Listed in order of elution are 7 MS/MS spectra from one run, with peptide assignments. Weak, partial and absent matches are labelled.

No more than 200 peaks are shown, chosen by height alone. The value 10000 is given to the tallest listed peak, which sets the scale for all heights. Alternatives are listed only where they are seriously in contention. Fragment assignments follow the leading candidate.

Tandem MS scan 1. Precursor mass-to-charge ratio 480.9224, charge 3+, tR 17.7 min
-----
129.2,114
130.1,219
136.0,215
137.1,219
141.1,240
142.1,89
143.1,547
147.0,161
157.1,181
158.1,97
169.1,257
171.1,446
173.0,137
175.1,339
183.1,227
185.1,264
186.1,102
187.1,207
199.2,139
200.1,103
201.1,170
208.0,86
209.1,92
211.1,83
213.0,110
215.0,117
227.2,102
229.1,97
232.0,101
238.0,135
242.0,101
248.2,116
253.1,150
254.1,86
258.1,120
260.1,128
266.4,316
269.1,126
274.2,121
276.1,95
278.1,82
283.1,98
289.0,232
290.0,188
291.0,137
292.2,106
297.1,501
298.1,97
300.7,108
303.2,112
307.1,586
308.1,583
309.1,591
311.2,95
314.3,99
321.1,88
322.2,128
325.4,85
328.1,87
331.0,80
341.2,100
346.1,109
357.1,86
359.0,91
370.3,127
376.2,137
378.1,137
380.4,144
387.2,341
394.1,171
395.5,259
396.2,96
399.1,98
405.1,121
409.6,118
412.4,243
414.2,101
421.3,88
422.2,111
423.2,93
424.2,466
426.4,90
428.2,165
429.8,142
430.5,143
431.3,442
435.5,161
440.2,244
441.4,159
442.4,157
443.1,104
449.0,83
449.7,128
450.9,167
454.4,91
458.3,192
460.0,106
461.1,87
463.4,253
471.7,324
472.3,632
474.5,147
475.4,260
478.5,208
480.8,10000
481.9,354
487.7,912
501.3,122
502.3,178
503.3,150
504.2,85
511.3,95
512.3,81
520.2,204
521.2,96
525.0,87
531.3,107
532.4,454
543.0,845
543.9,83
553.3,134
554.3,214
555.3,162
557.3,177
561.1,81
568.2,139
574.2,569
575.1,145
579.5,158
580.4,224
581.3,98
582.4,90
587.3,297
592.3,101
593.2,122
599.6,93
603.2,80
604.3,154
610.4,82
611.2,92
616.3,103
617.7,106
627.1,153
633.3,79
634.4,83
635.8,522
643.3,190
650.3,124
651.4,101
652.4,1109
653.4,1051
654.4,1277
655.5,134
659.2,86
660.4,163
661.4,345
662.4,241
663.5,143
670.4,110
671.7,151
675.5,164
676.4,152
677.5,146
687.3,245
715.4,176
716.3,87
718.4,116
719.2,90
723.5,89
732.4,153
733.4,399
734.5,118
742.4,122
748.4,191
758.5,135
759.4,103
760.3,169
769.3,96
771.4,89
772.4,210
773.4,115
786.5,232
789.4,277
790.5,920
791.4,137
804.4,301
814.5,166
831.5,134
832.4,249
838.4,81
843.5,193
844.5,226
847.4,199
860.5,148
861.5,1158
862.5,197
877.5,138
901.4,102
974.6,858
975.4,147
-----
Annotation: y4 475.4; y5 532.4; y6 661.4; y7 790.5; y8 877.5; y9 974.6; y9(2+) 487.7; y12(2+) 635.8; y12(3+) 424.2; b2 171.1; a2 143.1; y7 iso1 791.4; y9 iso1 975.4
Rank 1: VAPAQPSEEGPGR[Label:13C(6)15N(4)]K[Label:13C(6)15N(2)] (firm, 99%)

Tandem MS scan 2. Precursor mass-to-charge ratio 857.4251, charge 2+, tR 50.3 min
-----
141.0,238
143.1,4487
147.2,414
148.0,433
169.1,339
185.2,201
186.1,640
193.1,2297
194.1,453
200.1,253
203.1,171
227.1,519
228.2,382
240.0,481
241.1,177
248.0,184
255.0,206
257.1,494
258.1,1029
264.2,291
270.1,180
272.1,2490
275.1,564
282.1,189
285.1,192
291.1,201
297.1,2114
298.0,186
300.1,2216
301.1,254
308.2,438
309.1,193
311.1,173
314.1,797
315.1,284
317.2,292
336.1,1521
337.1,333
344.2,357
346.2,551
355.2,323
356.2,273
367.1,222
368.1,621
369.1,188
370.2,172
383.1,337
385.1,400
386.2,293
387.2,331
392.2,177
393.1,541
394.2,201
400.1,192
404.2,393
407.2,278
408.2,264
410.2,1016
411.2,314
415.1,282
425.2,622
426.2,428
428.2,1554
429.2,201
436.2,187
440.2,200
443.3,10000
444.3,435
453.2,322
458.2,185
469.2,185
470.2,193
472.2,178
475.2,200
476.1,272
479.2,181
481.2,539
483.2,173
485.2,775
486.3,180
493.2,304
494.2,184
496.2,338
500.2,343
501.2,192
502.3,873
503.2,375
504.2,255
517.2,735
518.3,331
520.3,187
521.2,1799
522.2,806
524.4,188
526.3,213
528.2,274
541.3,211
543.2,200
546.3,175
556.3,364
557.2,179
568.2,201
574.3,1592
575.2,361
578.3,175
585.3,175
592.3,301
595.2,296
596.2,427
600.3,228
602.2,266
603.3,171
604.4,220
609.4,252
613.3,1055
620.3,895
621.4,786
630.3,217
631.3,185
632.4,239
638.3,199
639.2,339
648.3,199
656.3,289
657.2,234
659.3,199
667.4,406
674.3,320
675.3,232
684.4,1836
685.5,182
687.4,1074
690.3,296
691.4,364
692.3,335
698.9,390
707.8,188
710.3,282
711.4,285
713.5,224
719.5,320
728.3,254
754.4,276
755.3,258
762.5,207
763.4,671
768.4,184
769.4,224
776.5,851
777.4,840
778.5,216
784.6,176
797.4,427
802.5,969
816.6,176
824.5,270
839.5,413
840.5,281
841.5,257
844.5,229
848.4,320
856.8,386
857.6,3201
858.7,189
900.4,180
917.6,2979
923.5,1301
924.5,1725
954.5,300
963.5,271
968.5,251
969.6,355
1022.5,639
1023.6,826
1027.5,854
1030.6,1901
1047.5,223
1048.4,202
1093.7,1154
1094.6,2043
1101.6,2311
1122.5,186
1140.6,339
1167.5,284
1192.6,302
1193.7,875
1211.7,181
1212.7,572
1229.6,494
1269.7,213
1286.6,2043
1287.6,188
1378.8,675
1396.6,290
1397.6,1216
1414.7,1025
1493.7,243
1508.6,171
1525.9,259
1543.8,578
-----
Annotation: y1 147.2; y2 275.1; y3 346.2; y4 443.3; y5 574.3; y6 687.4; y7 802.5; y8 917.6; y9 1030.6; y10 1101.6; y11 1229.6; y12 1286.6; y13 1414.7; y14 1543.8; b2 300.1; b3 428.2; b4 485.2; b5 613.3; b6 684.4; b7 797.4; b9 1027.5; b10 1140.6; y2-17 258.1; y4-18 425.2; y5-18 556.3; y11-17 1212.7; y12-17 1269.7; y13-17 1397.6; b3-18 410.2; b5-18 595.2; b5-17 596.2; b6-17 667.4; a1 143.1; a2 272.1; b3 iso1 429.2; y4 iso1 444.3; b4 iso1 486.3; y5-18 iso1 557.2; y5 iso1 575.2; b6 iso1 685.5; y12 iso1 1287.6
Rank 1: [Carbamidomethyl]-LEQGQAIDDLMPAQK (fair, 65%); else LE[Carbamidomethyl]QGQAIDDLMPAQK (speculative, 5%)

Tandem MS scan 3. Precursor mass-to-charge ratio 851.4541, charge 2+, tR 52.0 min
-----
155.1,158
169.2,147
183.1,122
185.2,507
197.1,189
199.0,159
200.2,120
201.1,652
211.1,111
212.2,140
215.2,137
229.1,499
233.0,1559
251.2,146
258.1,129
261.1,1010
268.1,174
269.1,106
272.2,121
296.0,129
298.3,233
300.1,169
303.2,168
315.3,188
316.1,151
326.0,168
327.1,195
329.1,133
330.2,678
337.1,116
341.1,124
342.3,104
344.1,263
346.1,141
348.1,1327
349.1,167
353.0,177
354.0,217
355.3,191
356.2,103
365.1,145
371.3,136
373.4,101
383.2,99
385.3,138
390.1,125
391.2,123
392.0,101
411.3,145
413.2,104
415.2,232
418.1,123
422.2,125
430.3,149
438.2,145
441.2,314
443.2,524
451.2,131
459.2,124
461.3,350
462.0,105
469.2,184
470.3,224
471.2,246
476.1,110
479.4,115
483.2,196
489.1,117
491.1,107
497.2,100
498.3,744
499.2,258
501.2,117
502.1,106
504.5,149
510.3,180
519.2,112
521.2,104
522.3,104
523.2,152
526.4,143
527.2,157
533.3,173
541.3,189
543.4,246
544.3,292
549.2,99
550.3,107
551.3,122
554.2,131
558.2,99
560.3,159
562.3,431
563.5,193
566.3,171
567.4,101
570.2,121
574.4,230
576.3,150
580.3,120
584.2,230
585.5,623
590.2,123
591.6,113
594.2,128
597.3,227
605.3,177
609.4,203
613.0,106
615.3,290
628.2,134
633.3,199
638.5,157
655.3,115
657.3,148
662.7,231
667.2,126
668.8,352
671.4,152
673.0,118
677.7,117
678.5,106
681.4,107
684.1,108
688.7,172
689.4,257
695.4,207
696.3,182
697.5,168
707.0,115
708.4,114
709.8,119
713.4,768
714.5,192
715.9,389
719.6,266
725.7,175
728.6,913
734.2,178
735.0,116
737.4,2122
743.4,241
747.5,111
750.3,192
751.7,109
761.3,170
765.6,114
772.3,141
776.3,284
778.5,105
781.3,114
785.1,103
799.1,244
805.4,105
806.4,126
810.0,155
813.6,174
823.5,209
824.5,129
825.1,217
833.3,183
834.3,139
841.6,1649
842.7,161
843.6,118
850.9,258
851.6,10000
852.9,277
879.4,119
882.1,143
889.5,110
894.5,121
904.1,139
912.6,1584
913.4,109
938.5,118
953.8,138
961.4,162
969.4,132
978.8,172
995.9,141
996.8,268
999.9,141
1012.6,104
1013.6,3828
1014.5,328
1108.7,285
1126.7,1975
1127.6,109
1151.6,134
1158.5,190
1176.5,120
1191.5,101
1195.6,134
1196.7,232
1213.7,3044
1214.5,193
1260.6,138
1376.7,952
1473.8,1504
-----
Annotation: y1 185.2; y3 411.3; y4 498.3; y5 585.5; y6 713.4; y7 841.6; y8 912.6; y9 1013.6; y10 1126.7; y11 1213.7; y12 1376.7; y13 1473.8; y13(2+) 737.4; b2 229.1; b5 576.3; y6-18 695.4; y7-18 823.5; y8-18 894.5; y11-17 1196.7; y13-18(2+) 728.6; b2-18 211.1; b4-18 471.2; b6-18 671.4; a2 201.1; a4 461.3; y4 iso1 499.2; y6 iso1 714.5; y7-18 iso1 824.5; y7 iso1 842.7; y8 iso1 913.4; y9 iso1 1014.5; y10 iso1 1127.6
Rank 1: VEPYSLTAQQSSLIR[Label:13C(6)15N(4)] (firm, 99%)

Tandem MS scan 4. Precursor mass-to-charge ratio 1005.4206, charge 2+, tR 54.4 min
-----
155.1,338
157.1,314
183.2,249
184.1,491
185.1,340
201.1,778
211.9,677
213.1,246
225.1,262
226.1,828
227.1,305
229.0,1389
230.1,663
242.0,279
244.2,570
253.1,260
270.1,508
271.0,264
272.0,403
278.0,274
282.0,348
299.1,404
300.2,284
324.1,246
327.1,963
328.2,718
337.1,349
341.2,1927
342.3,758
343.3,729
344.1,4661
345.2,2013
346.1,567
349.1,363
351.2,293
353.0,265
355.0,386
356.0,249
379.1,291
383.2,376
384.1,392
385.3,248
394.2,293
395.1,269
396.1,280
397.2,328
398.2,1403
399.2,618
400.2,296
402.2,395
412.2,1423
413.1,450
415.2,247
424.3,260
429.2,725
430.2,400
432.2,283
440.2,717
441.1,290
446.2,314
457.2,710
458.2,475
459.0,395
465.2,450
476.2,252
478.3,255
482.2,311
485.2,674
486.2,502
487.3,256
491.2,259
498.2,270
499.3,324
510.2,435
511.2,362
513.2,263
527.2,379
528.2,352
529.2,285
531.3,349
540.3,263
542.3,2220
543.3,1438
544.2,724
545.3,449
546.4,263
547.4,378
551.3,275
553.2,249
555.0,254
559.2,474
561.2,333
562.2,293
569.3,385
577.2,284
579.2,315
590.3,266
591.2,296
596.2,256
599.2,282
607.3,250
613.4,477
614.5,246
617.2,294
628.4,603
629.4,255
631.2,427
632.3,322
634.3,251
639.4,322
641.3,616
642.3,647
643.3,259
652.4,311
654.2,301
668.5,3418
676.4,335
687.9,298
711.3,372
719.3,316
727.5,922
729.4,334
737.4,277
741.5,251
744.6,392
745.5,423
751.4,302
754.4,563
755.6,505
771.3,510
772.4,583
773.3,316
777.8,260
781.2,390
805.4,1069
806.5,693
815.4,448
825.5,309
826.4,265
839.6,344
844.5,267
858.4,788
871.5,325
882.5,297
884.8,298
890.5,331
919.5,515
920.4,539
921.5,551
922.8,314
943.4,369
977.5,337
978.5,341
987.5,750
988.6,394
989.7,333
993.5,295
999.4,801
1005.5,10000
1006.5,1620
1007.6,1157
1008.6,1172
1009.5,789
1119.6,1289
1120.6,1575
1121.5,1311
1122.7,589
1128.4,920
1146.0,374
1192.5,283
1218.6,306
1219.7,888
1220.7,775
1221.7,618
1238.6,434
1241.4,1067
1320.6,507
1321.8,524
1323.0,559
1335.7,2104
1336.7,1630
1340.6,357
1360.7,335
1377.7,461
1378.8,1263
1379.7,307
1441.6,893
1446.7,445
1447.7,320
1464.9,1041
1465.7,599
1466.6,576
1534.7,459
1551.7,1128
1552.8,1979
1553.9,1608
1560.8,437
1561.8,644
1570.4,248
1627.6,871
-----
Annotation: y3 402.2; y5 676.4; y7 999.4; y8 1128.4; y9 1241.4; y10 1340.6; y11 1441.6; y13 1627.6; y15(2+) 919.5; b3 270.1; b4 383.2; b5 440.2; b6 569.3; b9 882.5; y2-18 327.1; y3-18 384.1; b2-18 155.1; b6-18 551.3; b7-18 652.4; b8-18 751.4; b10-18 993.5; a5 412.2; a7 642.3; b5 iso1 441.1
Rank 1: DGPLGETVLEC[Carbamidomethyl]YNC[Carbamidomethyl]GC[Carbamidomethyl]R[Label:13C(6)15N(4)] (good, 90%)

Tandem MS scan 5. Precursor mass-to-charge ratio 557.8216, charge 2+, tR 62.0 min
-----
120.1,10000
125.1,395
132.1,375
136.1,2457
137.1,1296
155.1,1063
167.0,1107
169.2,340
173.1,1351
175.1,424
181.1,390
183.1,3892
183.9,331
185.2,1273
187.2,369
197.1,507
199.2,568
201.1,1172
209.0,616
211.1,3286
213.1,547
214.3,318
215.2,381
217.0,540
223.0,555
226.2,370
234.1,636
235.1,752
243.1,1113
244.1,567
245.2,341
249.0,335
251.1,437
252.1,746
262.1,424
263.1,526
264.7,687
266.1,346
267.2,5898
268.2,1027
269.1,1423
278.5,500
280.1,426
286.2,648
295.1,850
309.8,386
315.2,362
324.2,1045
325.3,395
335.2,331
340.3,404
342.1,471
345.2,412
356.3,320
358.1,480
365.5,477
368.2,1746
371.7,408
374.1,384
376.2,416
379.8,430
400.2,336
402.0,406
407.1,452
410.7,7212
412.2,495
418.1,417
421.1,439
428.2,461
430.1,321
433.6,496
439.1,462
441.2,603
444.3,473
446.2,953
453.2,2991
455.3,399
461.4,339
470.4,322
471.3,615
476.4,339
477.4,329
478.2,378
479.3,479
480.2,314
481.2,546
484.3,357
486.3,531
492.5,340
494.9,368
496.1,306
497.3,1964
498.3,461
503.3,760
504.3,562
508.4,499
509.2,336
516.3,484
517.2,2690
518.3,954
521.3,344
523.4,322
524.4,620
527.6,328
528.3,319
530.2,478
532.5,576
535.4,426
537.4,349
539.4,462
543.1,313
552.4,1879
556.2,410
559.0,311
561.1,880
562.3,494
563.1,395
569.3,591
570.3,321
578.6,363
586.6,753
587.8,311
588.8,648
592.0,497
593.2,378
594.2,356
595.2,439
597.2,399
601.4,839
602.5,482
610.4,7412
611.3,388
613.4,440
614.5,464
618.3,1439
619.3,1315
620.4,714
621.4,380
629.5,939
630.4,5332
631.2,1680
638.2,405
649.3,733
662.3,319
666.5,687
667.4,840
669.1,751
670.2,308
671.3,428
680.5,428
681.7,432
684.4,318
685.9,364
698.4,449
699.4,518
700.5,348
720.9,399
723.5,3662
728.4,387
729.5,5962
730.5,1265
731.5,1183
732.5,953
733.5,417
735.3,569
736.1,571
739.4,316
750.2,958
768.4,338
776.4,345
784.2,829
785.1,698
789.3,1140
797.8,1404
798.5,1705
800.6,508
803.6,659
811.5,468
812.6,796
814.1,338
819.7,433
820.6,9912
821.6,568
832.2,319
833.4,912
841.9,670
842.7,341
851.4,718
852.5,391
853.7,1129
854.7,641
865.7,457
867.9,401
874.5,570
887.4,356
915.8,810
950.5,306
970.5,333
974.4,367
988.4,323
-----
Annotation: y1 155.1; y2 269.1; y3 368.2; y4 497.3; y5 610.4; y6 723.5; y7 820.6; y7(2+) 410.7; b2 295.1; b5 618.3; b6-18 729.5; a2 267.2; y4 iso1 498.3; y5 iso1 611.3; b6-18 iso1 730.5; y7 iso1 821.6
Rank 1: FFPLIEVNK[Label:13C(6)15N(2)] (firm, 99%)

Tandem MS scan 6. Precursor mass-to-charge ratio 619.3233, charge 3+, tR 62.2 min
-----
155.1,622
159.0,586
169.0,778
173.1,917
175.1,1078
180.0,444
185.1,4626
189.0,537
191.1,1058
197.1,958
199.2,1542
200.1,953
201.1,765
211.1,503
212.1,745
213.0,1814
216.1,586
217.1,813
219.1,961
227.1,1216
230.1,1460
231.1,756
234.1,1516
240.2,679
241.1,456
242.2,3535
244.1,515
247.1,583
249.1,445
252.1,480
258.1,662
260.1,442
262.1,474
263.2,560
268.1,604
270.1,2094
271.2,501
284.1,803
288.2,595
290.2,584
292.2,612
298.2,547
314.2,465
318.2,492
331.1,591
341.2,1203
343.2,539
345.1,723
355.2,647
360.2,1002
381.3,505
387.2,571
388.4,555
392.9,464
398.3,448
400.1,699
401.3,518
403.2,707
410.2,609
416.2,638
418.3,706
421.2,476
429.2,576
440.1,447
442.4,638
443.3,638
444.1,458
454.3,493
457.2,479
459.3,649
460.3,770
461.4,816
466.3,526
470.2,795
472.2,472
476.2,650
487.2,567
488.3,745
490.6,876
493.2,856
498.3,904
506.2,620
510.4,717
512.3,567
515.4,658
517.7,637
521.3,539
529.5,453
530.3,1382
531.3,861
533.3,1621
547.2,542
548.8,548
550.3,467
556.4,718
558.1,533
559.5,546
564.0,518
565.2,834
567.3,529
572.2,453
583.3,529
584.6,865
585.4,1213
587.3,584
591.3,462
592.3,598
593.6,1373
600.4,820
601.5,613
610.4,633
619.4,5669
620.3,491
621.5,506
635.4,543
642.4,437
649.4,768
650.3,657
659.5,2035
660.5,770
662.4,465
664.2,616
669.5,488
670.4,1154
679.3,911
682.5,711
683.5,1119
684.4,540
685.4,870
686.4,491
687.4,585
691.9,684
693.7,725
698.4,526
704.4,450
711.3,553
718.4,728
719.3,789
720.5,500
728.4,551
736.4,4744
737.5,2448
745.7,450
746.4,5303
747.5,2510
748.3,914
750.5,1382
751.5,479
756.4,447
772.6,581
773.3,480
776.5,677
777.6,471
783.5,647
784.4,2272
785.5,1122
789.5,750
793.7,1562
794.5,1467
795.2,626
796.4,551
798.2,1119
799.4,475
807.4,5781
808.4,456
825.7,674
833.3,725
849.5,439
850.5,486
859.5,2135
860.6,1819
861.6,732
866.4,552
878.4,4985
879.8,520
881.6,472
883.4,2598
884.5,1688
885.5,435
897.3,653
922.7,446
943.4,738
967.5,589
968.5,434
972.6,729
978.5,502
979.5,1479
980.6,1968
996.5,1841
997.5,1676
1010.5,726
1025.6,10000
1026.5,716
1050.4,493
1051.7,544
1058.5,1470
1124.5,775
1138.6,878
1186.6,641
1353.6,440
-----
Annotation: y2 234.1; y4 476.2; y5 533.3; y7 783.5; y8 943.4; y9 1058.5; y14(2+) 793.7; b2 270.1; b4 470.2; y2-17 217.1; a2 242.2; y10(2+) or b10(2+) 593.6; b6 or y6 670.4
Rank 1: [Carbamidomethyl]-VLISSLQDC[Carbamidomethyl]LHGIESK (tentative, 60%)

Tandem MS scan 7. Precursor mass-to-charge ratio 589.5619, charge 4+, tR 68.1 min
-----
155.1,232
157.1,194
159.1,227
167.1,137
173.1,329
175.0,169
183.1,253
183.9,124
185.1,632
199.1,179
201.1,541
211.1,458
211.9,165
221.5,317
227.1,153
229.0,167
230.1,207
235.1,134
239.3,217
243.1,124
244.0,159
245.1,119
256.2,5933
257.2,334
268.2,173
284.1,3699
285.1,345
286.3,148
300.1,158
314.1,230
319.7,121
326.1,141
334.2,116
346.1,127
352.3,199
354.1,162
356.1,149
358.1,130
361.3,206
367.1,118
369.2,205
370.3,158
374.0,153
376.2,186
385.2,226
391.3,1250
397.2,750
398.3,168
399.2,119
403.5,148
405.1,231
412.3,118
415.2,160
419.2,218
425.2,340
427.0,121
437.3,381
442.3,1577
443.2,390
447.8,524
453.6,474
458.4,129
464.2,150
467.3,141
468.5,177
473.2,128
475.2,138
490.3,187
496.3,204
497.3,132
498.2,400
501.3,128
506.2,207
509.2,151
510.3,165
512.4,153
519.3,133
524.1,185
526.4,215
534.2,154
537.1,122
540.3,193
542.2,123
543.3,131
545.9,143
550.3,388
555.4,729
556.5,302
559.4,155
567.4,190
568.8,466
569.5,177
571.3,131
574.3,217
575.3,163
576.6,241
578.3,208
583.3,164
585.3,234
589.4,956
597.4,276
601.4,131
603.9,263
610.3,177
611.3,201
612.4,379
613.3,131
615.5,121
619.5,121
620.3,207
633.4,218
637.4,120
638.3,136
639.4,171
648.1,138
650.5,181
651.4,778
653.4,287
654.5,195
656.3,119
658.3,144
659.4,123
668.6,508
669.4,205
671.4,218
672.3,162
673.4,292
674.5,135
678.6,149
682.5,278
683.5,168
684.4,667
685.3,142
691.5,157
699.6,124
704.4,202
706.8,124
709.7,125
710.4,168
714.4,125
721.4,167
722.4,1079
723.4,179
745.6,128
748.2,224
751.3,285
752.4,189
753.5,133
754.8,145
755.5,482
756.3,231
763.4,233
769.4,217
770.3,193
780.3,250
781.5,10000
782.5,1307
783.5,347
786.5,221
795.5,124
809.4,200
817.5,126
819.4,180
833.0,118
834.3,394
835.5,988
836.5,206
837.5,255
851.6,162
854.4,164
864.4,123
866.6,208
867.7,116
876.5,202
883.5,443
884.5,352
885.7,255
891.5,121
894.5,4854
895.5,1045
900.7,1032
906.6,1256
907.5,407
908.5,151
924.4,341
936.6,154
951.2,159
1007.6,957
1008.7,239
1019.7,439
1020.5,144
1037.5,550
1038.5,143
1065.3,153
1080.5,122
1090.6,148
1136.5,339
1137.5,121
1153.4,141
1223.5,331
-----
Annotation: y1 185.1; y3 437.3; y4 550.3; y5 651.4; y6 722.4; y7 835.5; y8 906.6; y17(2+) 900.7; b2 201.1; b6 653.4; b8 837.5; b10 1037.5; b11 1136.5; b11(2+) 568.8; y6-18 704.4; b2-18 183.1; b18-18(2+) 894.5; a2 173.1; a4 391.3; y6 iso1 723.4; y7 iso1 836.5; y8 iso1 907.5; b10 iso1 1038.5; b11 iso1 1137.5
Rank 1: LSFAHPPSAEVEAIALATLHDR[Label:13C(6)15N(4)] (firm, 99%)

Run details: Origin (species): Homo sapiens. Recorded for this sample: strain: HEK293 Flp-In T-REx; material: whole cell lysate; medium: SILAC DMEM high glucose with 10% dialyzed FBS; time: 72 h after siRNA transfection; silac mix: TRABD siRNA versus non-targeting siRNA. Proteolysis: trypsin. How were the spectra acquired? On Orbitrap Ascend, using HCD. MS2 resolution: low (0.5 m/z tolerance).